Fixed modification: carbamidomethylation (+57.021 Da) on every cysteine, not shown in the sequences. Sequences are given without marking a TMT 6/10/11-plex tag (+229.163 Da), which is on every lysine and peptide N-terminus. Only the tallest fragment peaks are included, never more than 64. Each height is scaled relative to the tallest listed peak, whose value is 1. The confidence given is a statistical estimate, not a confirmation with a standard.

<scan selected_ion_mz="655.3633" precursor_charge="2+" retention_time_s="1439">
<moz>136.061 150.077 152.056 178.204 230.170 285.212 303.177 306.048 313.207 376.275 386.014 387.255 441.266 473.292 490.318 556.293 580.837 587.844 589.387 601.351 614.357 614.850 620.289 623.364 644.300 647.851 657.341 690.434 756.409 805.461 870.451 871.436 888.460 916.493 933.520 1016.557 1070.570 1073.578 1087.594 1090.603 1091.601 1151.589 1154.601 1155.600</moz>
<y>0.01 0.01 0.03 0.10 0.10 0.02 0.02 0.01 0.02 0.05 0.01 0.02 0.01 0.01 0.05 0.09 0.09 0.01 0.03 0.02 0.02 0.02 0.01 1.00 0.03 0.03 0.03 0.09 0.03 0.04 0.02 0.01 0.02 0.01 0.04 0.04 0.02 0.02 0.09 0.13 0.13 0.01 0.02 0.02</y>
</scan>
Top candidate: M[Oxidation]QDTVNK - 90%
Precursor error: +0.5 ppm; Share of listed intensity explained: 61%; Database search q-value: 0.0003; From protein: CAP-Gly domain-containing linker protein 1 (Clip1, Q922J3); Residues: 827-833; Species: Mus musculus; Neutral mass: 1308.712 Da; Stretches of unproven order: none
Interpreted peaks:
  376.28 y1
  490.32 y2
  589.39 y3
  690.43 y4
  805.46 y5
  933.52 y6
  620.29 b3
  473.29 y2-NH3
  916.49 y6-NH3
  441.27 b2-CH4SO
  556.29 b3-CH4SO
  657.34 b4-CH4SO
  756.41 b5-CH4SO
  870.45 b6-CH4SO
  623.36 prec-CH4SO++
  230.17 intact tag

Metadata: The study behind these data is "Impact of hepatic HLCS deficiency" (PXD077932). The sample was sourced from Mus musculus. The enzyme used for digestion was trypsin. How were the spectra acquired? On Orbitrap Fusion Lumos, using HCD.